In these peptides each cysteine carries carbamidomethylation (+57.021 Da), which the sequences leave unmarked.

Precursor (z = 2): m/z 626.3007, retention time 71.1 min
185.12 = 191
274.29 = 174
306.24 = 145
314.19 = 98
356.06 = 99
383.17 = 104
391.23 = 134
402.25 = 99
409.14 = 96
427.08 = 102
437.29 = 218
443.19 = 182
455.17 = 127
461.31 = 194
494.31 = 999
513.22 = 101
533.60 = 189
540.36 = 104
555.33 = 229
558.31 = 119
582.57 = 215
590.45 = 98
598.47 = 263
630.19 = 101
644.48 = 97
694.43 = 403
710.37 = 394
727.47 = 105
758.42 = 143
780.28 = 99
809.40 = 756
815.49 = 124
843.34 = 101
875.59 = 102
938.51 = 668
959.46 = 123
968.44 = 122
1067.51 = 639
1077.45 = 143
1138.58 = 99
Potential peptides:
1. IAEEDAEGYVR (prob. 0.99)
Modified residues: none; Monoisotopic mass: 1250.5779 Da; Mass error: +7.1 ppm; Measured neutral mass: 1250.587 Da; Specificity: one end was not made by the enzyme
Explained peaks:
ion	m/z
b2	185.12
y2	274.29
b3	314.19
y3	437.29
b4	443.19
y4	494.31
b5-H2O	540.36
b5	558.31
y6	694.43
b7	758.42
y7	809.40
b8	815.49
y8	938.51
y9	1067.51
b10	1077.45
y10	1138.58

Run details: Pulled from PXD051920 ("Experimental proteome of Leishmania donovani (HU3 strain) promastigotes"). Taxon: Leishmania donovani. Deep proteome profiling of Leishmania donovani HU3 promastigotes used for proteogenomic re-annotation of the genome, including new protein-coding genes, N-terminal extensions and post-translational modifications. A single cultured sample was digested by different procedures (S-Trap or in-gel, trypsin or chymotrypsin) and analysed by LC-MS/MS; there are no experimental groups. Conditions of this sample: strain: HU3; material: promastigote cells; time: mid-logarithmic growth phase; medium: RPMI with 10% fetal bovine serum and hemin. Peptides were produced with trypsin as the protease. Data were collected on LTQ Orbitrap Velos. MS2 resolution: low (0.5 m/z tolerance).